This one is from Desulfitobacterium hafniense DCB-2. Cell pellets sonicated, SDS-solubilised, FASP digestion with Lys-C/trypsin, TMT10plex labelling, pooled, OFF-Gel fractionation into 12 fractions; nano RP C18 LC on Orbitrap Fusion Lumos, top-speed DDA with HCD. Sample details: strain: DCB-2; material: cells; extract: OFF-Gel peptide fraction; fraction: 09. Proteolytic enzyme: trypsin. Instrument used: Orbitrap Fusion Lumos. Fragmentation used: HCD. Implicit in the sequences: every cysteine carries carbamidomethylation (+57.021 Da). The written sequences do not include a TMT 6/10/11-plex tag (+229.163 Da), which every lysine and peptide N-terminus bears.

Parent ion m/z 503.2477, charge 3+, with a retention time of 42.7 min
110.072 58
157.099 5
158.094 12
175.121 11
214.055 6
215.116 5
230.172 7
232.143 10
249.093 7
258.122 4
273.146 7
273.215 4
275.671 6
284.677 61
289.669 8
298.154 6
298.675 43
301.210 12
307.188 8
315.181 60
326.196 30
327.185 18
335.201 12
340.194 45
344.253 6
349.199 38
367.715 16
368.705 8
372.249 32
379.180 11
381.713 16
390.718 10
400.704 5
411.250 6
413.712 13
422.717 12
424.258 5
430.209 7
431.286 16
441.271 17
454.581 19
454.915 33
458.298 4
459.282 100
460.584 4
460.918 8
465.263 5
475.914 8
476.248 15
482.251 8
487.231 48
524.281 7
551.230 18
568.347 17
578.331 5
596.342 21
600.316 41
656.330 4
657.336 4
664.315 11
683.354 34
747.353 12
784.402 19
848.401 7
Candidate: AASHTM(ox)IGDM(ox)GR
Probability: 99%
Alternatives: none close
Mods: oxidation on M6 and oxidation on M10
Molecular formula: C57[13C]4H103N18[15N]O21S2
Calculated mass: 1506.7122 Da
Explained intensity: 64%
Backbone bonds with an ion: 10 of 11
Stretches of unproven order: G8-D9
Peak labels: 110.072 (imm(H)), 158.094 (y1-NH3), 175.121 (y1), 215.116 (y2-NH3), 230.172 (cleaved tag), 232.143 (y2), 249.093 (internal-TM(ox)), 273.215 (a1), 289.669 (b4-H2O++), 298.675 (b4++), 301.210 (b1), 315.181 (y3-CH4SO), 340.194 (b5-H2O++), 344.253 (a2), 349.199 (b5++), 372.249 (b2), 379.180 (y3), 413.712 (b6-H2O++), 422.717 (b6++), 430.209 (y4-CH4SO), 431.286 (a3), 441.271 (b3-H2O), 459.282 (b3), 487.231 (y5-CH4SO), 551.230 (y5), 568.347 (a4), 578.331 (b4-H2O), 596.342 (b4), 600.316 (y6-CH4SO), 664.315 (y6), 747.353 (y7-CH4SO), 848.401 (y8-CH4SO)